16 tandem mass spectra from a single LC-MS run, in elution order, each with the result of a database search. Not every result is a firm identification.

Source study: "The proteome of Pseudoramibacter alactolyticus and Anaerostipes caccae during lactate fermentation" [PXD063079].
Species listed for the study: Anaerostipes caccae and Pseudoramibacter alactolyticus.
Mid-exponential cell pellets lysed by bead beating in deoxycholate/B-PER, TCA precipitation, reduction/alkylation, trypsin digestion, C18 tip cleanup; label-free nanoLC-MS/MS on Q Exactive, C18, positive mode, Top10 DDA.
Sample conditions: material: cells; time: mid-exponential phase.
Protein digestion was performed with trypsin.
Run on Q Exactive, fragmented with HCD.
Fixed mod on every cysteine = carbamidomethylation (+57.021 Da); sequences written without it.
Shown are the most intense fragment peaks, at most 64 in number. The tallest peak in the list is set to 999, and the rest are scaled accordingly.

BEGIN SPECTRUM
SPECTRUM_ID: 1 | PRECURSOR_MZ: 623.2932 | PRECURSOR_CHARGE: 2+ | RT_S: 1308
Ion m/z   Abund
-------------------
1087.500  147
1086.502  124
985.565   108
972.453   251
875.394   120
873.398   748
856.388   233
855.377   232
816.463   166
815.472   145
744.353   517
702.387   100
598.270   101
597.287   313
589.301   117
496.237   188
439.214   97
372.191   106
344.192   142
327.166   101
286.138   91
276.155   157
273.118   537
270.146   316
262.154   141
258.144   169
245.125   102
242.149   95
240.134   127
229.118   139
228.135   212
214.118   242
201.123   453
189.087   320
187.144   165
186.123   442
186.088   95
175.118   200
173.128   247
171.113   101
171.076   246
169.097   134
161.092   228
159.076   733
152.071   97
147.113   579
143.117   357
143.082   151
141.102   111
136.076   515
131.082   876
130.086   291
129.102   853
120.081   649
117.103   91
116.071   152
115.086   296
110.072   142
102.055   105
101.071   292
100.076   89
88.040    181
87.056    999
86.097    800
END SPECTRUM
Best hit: SANVEFTGYEK via the M+1 peak (secure, 99%)
Peak identities: 87.056 = Imm-N | 102.055 = Imm-E | 120.081 = Imm-F | 129.102 = y1-H2O | 130.086 = y1-NH3 | 131.082 = a2 | 136.076 = Imm-Y | 147.113 = y1 | 159.076 = b2 | 186.088 = internal AN | 186.123 = internal NV-CO | 201.123 = internal VE-CO | 214.118 = internal NV | 229.118 = internal VE | 245.125 = a3 | 258.144 = y2-H2O | 273.118 = b3 | 276.155 = y2 | 344.192 = a4 | 372.191 = b4 | 439.214 = y3 | 496.237 = y4 | 597.287 = y5 | 744.353 = y6 | 855.377 = y7-H2O | 856.388 = y7-H2O 13C | 873.398 = y7 | 972.453 = y8 | 1086.502 = y9 | 1087.500 = y9 13C

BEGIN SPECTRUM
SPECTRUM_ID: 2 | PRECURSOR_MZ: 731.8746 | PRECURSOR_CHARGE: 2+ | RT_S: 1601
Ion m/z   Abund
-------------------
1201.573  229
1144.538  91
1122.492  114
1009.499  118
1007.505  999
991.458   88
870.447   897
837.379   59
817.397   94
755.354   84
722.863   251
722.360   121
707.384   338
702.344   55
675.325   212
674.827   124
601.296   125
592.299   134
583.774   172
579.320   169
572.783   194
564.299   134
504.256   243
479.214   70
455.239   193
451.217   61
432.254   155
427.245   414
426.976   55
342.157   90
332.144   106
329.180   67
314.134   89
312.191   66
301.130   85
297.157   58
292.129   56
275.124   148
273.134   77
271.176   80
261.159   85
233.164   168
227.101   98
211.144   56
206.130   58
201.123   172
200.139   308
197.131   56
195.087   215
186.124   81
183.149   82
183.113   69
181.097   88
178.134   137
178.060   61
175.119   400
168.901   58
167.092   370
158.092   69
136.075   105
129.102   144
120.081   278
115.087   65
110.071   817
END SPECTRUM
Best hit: LFGHHYQFGSIR via the M+1 peak (secure, 99%)
Peak identities: 110.071 = Imm-H | 120.081 = Imm-F | 136.075 = Imm-Y | 158.092 = y1-NH3 | 167.092 = internal GH-CO | 175.119 = y1 | 183.113 = internal SI-H2O | 195.087 = internal GH | 201.123 = internal SI | 233.164 = a2 | 261.159 = b2 | 271.176 = y2-NH3 | 273.134 = internal HY-CO | 275.124 = internal HH | 292.129 = internal YQ | 301.130 = internal HY | 332.144 = internal GHH | 342.157 = internal FGH | 427.245 = a4 | 432.254 = y4 | 455.239 = b4 | 479.214 = internal FGHH | 504.256 = y8 2+ | 564.299 = a5 | 572.783 = y9 2+ | 579.320 = y5 | 592.299 = b5 | 601.296 = y10 2+ | 674.827 = y11 2+ | 675.325 = y11 2+ 13C | 707.384 = y6 | 722.360 = parent-H2O 2+ | 722.863 = parent-NH3 2+ | 755.354 = b6 | 870.447 = y7 | 1007.505 = y8 | 1201.573 = y10

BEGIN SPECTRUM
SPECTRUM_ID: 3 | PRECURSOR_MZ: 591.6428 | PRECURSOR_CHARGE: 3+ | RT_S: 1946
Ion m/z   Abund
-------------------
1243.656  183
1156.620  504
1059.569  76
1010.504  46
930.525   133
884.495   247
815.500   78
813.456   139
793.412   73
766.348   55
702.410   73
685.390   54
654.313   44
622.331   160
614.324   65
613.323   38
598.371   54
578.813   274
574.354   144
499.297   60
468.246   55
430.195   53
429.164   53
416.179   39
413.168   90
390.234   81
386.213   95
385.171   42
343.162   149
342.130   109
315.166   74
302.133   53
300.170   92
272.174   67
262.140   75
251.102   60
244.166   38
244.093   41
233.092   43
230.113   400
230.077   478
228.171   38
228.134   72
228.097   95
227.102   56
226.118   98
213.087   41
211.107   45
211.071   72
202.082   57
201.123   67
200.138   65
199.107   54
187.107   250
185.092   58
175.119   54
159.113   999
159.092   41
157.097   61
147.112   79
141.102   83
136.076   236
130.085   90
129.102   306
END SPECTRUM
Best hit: SVDNLSPEDLQALKDK via the M+1 peak (secure, 99%)
Peak identities: 129.102 = y1-H2O | 130.085 = y1-NH3 | 147.112 = y1 | 157.097 = internal SP-CO | 159.113 = a2 | 185.092 = internal SP | 187.107 = b2 | 199.107 = internal PE-CO | 200.138 = internal NL-CO | 201.123 = internal LS | 202.082 = internal DN-CO | 227.102 = internal PE | 228.134 = internal NL | 230.077 = internal DN | 262.140 = y2 | 302.133 = b3 | 315.166 = internal NLS | 342.130 = internal PED | 343.162 = internal DNL | 390.234 = y3 | 416.179 = b4 | 429.164 = internal SPED | 430.195 = internal DNLS | 574.354 = y5 | 578.813 = y10 2+ | 613.323 = y11-H2O 2+ | 622.331 = y11 2+ | 654.313 = internal PEDLQA | 685.390 = y6-NH3 | 702.410 = y6 | 793.412 = y14 2+ | 815.500 = y7 | 930.525 = y8 | 1059.569 = y9 | 1156.620 = y10 | 1243.656 = y11

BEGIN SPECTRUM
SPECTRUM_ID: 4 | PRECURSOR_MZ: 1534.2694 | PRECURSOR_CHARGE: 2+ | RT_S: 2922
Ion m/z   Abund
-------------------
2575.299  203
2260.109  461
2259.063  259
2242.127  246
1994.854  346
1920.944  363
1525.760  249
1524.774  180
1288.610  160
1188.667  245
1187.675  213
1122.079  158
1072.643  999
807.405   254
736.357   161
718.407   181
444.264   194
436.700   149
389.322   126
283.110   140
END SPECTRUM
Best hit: EAYKPFAPGANPSYGAEQN[Deamidated]GLLASLNSVAK via the M+2 peak (uncertain, 60%)
Peak identities: 444.264 = internal KPFA | 718.407 = y7 | 736.357 = b6 | 807.405 = b7 | 1072.643 = y11 | 1187.675 = y12 | 1524.774 = parent-NH3 2+ | 2242.127 = y23-NH3 | 2259.063 = b22-H2O

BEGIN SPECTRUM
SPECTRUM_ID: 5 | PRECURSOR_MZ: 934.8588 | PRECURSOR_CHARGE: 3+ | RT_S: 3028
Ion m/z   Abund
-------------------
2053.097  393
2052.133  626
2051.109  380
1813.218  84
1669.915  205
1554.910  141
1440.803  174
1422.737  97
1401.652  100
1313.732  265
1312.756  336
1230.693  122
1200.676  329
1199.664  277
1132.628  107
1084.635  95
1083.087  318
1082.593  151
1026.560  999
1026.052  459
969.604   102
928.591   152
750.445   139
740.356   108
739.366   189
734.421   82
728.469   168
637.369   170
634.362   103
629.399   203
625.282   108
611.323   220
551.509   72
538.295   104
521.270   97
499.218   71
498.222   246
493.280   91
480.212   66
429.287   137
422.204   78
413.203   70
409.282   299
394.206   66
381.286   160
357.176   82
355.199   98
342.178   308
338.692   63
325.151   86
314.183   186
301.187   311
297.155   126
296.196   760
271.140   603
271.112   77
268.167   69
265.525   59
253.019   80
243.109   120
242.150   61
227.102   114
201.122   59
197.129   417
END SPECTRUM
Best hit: VGNAPVVIPEGVDIQIDDQIVTVKGPK via the M+2 peak (secure, 99%)
Peak identities: 243.109 = internal GNA | 268.167 = internal APV | 271.140 = b3 | 296.196 = internal PVV | 301.187 = y3 | 314.183 = a4 | 325.151 = b4-NH3 | 342.178 = b4 | 357.176 = internal DIQ | 409.282 = internal PVVI | 422.204 = b5-NH3 | 429.287 = y4 | 498.222 = internal PEGVD | 521.270 = b6-NH3 | 538.295 = b6 | 629.399 = y6 | 637.369 = b7 | 728.469 = y7 | 750.445 = b8 | 969.604 = y9 | 1026.052 = y19 2+ | 1026.560 = y19 2+ 13C | 1082.593 = y20 2+ | 1083.087 = y20 2+ 13C | 1084.635 = y10 | 1132.628 = b12 | 1199.664 = y11 | 1200.676 = y11 13C | 1312.756 = y12 | 1313.732 = y25-H2O 2+ | 1440.803 = y13 | 2051.109 = y19

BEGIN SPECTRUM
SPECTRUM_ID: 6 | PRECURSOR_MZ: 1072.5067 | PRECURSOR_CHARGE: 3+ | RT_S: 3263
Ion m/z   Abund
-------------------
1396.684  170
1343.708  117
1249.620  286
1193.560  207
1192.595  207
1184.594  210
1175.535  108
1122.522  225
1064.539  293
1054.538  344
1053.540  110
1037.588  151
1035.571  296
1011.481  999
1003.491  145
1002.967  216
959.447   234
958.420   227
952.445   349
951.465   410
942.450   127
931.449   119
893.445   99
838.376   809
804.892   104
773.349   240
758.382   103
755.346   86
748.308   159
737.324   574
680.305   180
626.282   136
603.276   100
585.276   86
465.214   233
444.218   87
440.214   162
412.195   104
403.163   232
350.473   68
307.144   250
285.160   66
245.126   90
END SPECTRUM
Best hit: AADVSLCELYAPPSETNFGGALLTGSQSACK via the M+1 peak (probable, 90%)
Peak identities: 307.144 = y2 | 403.163 = internal LCE | 465.214 = y4 | 626.282 = internal PPSETN | 680.305 = y6 | 737.324 = y7 | 838.376 = y8 | 951.465 = y9 | 959.447 = b9 | 1002.967 = y20-NH3 2+ | 1011.481 = y20 2+ | 1064.539 = y10 | 1122.522 = b10 | 1175.535 = b11-H2O | 1192.595 = y12 | 1193.560 = b11 | 1249.620 = y13 | 1396.684 = y14

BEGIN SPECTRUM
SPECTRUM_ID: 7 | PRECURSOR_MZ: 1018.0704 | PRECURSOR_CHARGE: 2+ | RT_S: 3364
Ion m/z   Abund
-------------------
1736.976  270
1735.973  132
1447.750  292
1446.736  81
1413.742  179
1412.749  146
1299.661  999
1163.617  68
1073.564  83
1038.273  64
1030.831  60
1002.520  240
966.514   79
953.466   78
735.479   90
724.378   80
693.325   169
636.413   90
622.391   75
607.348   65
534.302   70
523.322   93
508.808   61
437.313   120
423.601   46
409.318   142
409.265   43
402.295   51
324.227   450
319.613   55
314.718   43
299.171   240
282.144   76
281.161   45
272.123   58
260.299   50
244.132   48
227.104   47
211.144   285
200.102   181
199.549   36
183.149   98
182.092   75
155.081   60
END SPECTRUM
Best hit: QAVPLLIPEAPLVGTGMEAK via the M+1 peak (probable, 90%)
Peak identities: 182.092 = b2-H2O | 183.149 = internal PL-CO | 200.102 = b2 | 211.144 = internal PL | 227.104 = internal PE | 281.161 = b3-H2O | 282.144 = b3-NH3 | 299.171 = b3 | 324.227 = internal PLL | 437.313 = internal PLLI | 607.348 = internal PEAPLV | 622.391 = b6 | 693.325 = y7 | 735.479 = b7 | 1002.520 = y10 | 1073.564 = y11 | 1299.661 = y13 | 1412.749 = y14 | 1413.742 = y14 13C | 1735.973 = y17 | 1736.976 = y17 13C

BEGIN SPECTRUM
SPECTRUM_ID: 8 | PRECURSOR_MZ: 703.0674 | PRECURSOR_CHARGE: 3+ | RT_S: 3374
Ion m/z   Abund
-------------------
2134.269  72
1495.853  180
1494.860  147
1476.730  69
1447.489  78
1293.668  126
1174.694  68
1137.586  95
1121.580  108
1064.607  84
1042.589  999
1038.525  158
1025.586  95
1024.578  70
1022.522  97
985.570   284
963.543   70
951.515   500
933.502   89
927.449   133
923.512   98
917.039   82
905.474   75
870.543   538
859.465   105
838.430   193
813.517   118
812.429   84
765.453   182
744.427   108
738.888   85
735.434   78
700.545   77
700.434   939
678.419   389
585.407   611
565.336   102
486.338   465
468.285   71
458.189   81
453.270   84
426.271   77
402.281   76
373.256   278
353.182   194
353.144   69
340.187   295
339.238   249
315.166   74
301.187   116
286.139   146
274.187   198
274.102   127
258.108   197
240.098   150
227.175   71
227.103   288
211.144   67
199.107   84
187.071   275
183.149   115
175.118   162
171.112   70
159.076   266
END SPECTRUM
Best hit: DASPLKPEIIGDGLDVLVVR via the M+1 peak (secure, 99%)
Peak identities: 159.076 = a2 | 171.112 = internal IG | 175.118 = y1 | 183.149 = internal PL-CO | 187.071 = b2 | 199.107 = internal PE-CO | 211.144 = internal PL | 227.103 = internal PE | 227.175 = internal II | 274.102 = b3 | 274.187 = y2 | 286.139 = internal IGD | 339.238 = internal PLK | 340.187 = internal PEI | 353.144 = b4-H2O | 373.256 = y3 | 426.271 = internal SPLK | 453.270 = internal PEII | 468.285 = internal LKPE | 486.338 = y4 | 565.336 = internal PLKPE | 585.407 = y5 | 678.419 = internal PLKPEI | 700.434 = y6 | 813.517 = y7 | 838.430 = b8 | 870.543 = y8 | 917.039 = y17 2+ | 933.502 = b9-H2O | 951.515 = b9 | 985.570 = y9 | 1024.578 = y10-H2O | 1025.586 = y10-H2O 13C | 1042.589 = y10 | 1064.607 = b10 | 1293.668 = b13 | 1494.860 = y14 | 1495.853 = y14 13C

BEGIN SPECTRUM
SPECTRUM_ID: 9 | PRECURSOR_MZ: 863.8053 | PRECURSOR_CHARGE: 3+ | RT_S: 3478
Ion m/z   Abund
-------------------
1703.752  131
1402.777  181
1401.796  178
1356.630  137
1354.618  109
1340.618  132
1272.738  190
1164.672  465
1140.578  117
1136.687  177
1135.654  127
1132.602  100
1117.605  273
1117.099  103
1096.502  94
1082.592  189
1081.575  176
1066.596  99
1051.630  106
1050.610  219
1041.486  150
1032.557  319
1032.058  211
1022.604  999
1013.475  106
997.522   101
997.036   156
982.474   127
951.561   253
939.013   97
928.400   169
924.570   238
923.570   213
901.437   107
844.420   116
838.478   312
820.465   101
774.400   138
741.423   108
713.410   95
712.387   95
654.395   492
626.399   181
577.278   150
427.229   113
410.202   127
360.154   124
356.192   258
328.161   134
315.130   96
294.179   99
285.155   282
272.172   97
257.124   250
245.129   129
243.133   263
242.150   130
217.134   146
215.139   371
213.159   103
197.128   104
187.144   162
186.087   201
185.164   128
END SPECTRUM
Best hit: AVNAAVADGAFSIEHLPAIQLEVPR via the M+1 peak (probable, 90%)
Peak identities: 242.150 = internal AAV | 257.124 = internal NAA | 272.172 = y2 | 285.155 = b3 | 315.130 = internal ADGA | 356.192 = b4 | 410.202 = b5-NH3 | 427.229 = b5 | 741.423 = y6 | 939.013 = y17 2+ | 1022.604 = y9 | 1032.058 = y19 2+ | 1032.557 = y19 2+ 13C | 1081.575 = y20 2+ | 1117.099 = y21 2+ | 1117.605 = y21 2+ 13C | 1272.738 = y11 | 1401.796 = y12

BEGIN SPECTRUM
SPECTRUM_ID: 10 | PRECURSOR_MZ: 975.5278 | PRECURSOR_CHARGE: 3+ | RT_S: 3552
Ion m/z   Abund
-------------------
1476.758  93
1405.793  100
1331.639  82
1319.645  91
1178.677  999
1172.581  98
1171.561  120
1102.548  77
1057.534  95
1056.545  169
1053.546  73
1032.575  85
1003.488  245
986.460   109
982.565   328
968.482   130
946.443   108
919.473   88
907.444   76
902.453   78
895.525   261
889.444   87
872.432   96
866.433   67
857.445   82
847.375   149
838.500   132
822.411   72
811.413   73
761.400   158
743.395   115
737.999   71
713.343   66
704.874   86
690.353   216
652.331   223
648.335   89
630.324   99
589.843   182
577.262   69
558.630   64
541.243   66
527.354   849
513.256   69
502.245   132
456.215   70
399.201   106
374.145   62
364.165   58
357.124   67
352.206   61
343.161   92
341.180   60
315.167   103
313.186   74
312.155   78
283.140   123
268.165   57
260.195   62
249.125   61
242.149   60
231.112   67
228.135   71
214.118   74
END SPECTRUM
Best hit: FTAEQLAQNPAFTVNLPVSGPVDPAVIK via the M+1 peak (probable, 90%)
Peak identities: 214.118 = internal VN | 228.135 = internal NL | 231.112 = b2-H2O | 242.149 = internal QL | 249.125 = b2 | 260.195 = y2 | 268.165 = internal PAV | 283.140 = internal NPA | 312.155 = internal PVD | 313.186 = y6-NH3 2+ | 315.167 = internal TVN | 341.180 = internal PVSG | 527.354 = y5 | 577.262 = b5 | 589.843 = y12 2+ | 630.324 = internal PAFTVN | 690.353 = b6 | 838.500 = y8 | 872.432 = b8-NH3 | 889.444 = b8 | 895.525 = y9 | 982.565 = y10 | 986.460 = b9-NH3 | 1003.488 = b9 | 1171.561 = b11 | 1178.677 = y12 | 1405.793 = y14

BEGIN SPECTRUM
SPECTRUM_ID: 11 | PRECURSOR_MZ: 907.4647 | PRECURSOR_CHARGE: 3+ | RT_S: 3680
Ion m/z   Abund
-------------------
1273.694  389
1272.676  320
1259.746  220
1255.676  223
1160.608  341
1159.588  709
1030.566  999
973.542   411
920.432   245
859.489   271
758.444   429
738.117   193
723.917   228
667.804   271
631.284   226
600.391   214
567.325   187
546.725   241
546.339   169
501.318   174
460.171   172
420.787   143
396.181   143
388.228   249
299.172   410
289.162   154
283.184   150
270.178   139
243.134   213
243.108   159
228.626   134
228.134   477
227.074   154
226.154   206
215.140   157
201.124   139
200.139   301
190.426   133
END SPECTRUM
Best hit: NLASNMGYQAVNAILEGNTGTVIVNR via the M+1 peak (favoured, 80%); or NLASNMGYQAVN[Deamidated]AILEGNTGTVIVNR (outside chance, 10%)
The 1 Da shift has two readings: isotope or deamidation.
Peak identities (top candidate): 200.139 = a2 | 201.124 = internal TV | 215.140 = internal LE-CO | 228.134 = b2 | 243.134 = internal LE | 289.162 = y2 | 299.172 = b3 | 388.228 = y3 | 501.318 = y4 | 600.391 = y5 | 631.284 = b6 | 758.444 = y7 | 859.489 = y8 | 973.542 = y9 | 1030.566 = y10 | 1159.588 = y11 | 1255.676 = y12-NH3 | 1272.676 = y12

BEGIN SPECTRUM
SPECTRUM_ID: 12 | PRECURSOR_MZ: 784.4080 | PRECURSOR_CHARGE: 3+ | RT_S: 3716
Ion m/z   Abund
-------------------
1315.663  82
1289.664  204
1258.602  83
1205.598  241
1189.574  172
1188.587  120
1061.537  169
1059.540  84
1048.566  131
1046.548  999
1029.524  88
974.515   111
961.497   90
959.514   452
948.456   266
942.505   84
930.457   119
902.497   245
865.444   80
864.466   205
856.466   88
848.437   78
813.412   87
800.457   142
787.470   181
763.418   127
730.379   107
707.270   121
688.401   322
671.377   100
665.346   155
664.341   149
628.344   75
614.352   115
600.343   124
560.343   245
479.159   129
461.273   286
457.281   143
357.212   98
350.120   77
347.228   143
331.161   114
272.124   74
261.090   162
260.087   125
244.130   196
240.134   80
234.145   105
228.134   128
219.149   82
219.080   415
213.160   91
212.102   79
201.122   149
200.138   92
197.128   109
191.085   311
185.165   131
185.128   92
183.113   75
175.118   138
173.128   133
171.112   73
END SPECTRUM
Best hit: SMMELDKLLSGVSGDVQVNLSK via the M+1 peak (secure, 99%)
Peak identities: 173.128 = internal LS-CO | 183.113 = internal LS-H2O | 191.085 = a2 | 200.138 = internal VQ-CO | 201.122 = internal LS | 219.080 = b2 | 228.134 = internal VQ | 234.145 = y2 | 244.130 = internal DK | 260.087 = internal SGD | 261.090 = internal ME | 272.124 = internal GDV | 331.161 = internal SGVS | 347.228 = y3 | 350.120 = b3 | 357.212 = internal LDK | 461.273 = y4 | 479.159 = b4 | 560.343 = y5 | 671.377 = y6-NH3 | 688.401 = y6 | 707.270 = b6 | 787.470 = y7 | 902.497 = y8 | 930.457 = b8-H2O | 942.505 = y9-NH3 | 948.456 = b8 | 959.514 = y9 | 1029.524 = y10-NH3 | 1046.548 = y10 | 1061.537 = b9 | 1205.598 = b11 | 1289.664 = y13

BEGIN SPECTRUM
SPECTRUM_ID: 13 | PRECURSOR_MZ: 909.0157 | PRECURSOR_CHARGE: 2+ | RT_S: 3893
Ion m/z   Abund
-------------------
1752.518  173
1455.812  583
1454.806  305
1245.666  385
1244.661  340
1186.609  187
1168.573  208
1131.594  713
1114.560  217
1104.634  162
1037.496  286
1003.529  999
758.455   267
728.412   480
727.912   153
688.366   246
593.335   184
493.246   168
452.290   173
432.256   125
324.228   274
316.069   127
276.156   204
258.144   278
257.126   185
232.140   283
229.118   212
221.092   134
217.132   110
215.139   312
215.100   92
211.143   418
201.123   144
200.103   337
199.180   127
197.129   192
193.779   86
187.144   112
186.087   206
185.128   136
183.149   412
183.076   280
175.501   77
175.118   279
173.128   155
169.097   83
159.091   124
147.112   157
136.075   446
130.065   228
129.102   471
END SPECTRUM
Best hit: LTFPLLQGGMGVGISLGR via the M+1 peak (secure, 99%)
Peak identities: 175.118 = y1 | 187.144 = a2 | 197.129 = b2-H2O | 215.139 = b2 | 232.140 = y2 | 258.144 = internal GIS | 324.228 = internal PLL | 432.256 = y4 | 727.912 = y15 2+ | 728.412 = y15 2+ 13C | 758.455 = y8 | 1003.529 = y11 | 1114.560 = y12-NH3 | 1131.594 = y12 | 1244.661 = y13 | 1245.666 = y13 13C | 1454.806 = y15 | 1455.812 = y15 13C

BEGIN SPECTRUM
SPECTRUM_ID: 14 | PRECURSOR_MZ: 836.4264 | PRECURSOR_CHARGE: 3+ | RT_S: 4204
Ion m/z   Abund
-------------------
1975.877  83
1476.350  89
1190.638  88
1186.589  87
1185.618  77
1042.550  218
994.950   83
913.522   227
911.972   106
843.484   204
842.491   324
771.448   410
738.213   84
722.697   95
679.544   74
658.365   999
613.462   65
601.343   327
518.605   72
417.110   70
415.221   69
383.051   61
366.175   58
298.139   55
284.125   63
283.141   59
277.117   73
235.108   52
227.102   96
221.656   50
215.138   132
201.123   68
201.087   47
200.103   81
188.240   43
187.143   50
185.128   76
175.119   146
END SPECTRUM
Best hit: GKETLAAEDISAMFEAAIGGIQQR via the M+1 peak (probable, 90%)
Peak identities: 175.119 = y1 | 185.128 = internal LA | 187.143 = internal TL-CO | 201.087 = internal AE | 201.123 = internal IS | 215.138 = internal TL | 277.117 = internal FE | 298.139 = b3-NH3 | 415.221 = internal ETLA | 601.343 = y5 | 658.365 = y6 | 771.448 = y7 | 842.491 = y8 | 913.522 = y9 | 1186.589 = b12

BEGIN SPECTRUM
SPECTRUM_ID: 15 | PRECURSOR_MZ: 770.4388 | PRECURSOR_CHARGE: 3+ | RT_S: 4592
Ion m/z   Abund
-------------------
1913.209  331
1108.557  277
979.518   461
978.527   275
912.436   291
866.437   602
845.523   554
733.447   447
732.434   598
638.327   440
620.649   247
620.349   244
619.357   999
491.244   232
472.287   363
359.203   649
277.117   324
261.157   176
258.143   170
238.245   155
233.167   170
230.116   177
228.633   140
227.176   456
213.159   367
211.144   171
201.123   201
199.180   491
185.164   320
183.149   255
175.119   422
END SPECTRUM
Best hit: IITTSVEGLLSYNALLFIPSR via the M+2 peak (probable, 90%)
Peak identities: 175.119 = y1 | 183.149 = internal IP-CO | 199.180 = a2 | 201.123 = internal LS | 211.144 = internal IP | 227.176 = b2 | 359.203 = y3 | 472.287 = y4 | 619.357 = y5 | 732.434 = y6 | 845.523 = y7

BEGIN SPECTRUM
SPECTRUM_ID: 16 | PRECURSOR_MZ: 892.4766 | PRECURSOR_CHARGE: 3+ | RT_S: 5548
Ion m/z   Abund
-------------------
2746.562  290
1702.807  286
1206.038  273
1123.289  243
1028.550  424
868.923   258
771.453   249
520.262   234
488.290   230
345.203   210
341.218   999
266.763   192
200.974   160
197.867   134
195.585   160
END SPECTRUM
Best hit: VAFAMVPTSIAELMAIADAGLLM[Oxidation]PPK via the M+2 peak (uncertain, 60%)
Peak identities: 341.218 = y3 | 520.262 = b5 | 771.453 = y7 | 1028.550 = y10